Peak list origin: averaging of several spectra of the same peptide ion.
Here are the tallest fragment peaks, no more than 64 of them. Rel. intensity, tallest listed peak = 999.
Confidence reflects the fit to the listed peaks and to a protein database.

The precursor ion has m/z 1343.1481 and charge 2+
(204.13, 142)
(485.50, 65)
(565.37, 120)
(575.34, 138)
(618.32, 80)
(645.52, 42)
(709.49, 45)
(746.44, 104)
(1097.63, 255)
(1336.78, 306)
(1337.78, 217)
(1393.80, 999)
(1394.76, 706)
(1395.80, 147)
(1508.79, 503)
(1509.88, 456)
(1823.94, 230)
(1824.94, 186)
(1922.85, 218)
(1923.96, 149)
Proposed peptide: GEYGSVAVVDSIDGPAADEEPLEIPR (confidence 60%)
Peak assignments: a6 at 565.37; b6-H2O at 575.34; y9 at 1097.63; y12 at 1336.78; y12 M+1 at 1337.78; y13 at 1393.80; y13 M+1 at 1394.76; y14 at 1508.79; y14 M+1 at 1509.88; y17 at 1823.94; y17 M+1 at 1824.94; y18 at 1922.85; y18 M+1 at 1923.96

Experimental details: The biological material was derived from Zea mays. Ion dissociation was performed by HCD. Fragment masses are of low resolution, good to about 0.5 m/z.